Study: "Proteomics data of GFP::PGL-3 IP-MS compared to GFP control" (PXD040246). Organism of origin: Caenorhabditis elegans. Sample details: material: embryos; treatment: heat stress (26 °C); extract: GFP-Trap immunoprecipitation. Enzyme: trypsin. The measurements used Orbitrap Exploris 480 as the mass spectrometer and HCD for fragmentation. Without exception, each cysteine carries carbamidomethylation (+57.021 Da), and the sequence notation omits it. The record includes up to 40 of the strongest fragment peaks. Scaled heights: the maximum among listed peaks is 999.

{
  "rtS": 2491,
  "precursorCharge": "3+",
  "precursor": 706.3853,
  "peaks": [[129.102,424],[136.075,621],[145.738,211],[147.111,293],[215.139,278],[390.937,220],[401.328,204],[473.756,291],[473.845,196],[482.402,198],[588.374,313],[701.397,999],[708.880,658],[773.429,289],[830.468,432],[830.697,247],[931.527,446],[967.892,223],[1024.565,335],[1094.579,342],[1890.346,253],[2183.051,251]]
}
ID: KMTVQLPPQYTNQGSLALK
Estimated confidence: 90%
Lower-ranked matches: none
Chemical formula: C94H157N25O28S
Calculated mass: 2116.1351 Da
Mass error: -0.5 ppm
Share of listed intensity explained: 59%
Bonds covered: 6 of 18
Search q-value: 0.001
From protein: Transthyretin-like family protein (ttr-50, G5EE48)
Observed mass: 2116.134 Da
Peak assignments: y1-H2O = 129.102, Imm-Y = 136.075, y1 = 147.111, y6 = 588.374, b6 = 701.397, y13²⁺ = 708.880, y8 = 830.468, y9 = 931.527, y10 = 1094.579